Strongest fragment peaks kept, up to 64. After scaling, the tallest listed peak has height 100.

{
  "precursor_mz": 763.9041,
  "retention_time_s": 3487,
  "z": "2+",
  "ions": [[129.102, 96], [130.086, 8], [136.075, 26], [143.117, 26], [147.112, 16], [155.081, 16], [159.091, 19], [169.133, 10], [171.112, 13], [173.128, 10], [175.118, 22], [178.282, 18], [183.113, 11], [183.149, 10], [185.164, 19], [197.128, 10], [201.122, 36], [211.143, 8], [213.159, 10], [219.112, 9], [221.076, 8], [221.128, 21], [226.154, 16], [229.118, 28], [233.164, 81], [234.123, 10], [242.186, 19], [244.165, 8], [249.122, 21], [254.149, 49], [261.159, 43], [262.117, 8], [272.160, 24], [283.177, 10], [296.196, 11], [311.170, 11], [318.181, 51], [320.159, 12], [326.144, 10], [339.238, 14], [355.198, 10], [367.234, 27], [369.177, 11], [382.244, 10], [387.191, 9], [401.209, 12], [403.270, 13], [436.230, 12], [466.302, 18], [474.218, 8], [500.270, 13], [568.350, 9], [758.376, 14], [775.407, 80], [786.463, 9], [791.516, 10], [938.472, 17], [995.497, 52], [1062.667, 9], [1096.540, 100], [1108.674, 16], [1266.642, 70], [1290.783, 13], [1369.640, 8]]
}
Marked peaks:
  136.075 Y immonium
  143.117 int. IG-28
  171.112 int. IG
  175.118 y1
  183.149 int. PL-28
  211.143 int. PL
  233.164 a2
  234.123 int. NF-28
  254.149 int. GIT-18
  261.159 b2
  262.117 int. NF
  272.160 int. GIT
  318.181 b3
  436.230 y3
  758.376 y6-17
  775.407 y6
  938.472 y7
  995.497 y8
  1096.540 y9
  1266.642 y11
Peptide call: FIGITGYPLENFR
Match probability: 0.99
Chemical formula: C73H107N17O19
Cleavages seen: 8 of 12
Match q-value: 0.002
Precursor neutral mass: 1525.794 Da
Stretches of unproven order: F1-I2, P8-E10, N11-F12

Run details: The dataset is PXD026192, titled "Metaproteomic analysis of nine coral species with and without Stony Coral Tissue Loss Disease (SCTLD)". Sample conditions: organism: Dichocoenia stokesii; material: coral nubbin (tissue with skeleton). Proteins were digested with trypsin. MS instrument: Orbitrap Fusion Lumos.